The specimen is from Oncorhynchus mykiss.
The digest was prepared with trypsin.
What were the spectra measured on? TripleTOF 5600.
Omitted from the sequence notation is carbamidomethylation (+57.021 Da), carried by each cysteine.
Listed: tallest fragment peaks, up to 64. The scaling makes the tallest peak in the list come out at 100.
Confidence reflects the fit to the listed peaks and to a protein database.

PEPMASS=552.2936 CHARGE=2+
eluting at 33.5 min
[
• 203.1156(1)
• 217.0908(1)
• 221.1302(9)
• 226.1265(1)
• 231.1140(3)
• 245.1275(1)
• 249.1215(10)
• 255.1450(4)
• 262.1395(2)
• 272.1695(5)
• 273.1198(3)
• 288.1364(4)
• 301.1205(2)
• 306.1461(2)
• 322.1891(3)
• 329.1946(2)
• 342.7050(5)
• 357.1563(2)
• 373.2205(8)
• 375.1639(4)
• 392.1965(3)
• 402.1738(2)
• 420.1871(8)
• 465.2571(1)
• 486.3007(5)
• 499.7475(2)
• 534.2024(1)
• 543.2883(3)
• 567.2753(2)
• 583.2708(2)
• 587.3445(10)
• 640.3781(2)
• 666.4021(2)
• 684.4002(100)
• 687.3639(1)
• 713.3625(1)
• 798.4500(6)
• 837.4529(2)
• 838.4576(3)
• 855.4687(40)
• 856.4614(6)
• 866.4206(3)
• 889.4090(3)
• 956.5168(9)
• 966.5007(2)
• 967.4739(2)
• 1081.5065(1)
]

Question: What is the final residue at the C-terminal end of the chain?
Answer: Arginine, i.e. R.

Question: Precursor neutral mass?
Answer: That works out to 1102.573 Da: (m/z − 1.00728) × 2.

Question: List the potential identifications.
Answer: FTGNPTITPR - high, 99%

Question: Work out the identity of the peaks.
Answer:
* 221.1302 = a2
* 231.1140 = b2-H2O
* 249.1215 = b2
* 255.1450 = y2-NH3
* 272.1695 = y2
* 273.1198 = internal TGN
* 288.1364 = b3-H2O
* 306.1461 = b3
* 342.7050 = y6 2+
* 373.2205 = y3
* 402.1738 = b4-H2O
* 420.1871 = b4
* 486.3007 = y4
* 543.2883 = p-H2O 2+
* 587.3445 = y5
* 666.4021 = y6-H2O
* 684.4002 = y6
* 713.3625 = b7-H2O
* 798.4500 = y7
* 837.4529 = y8-H2O
* 838.4576 = y8-NH3
* 855.4687 = y8
* 956.5168 = y9

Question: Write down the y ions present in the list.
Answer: y2, y3, y4, y5, y6, y7, y8 and y9.

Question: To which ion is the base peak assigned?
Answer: At m/z 684.4002 the ion is y6, which denotes the last 6 residues (PTITPR), charge 1+.

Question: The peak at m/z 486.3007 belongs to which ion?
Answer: It is y4 at m/z 486.3007: the last 4 residues (ITPR), charge 1+.

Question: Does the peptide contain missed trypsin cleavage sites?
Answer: Missed cleavages: none.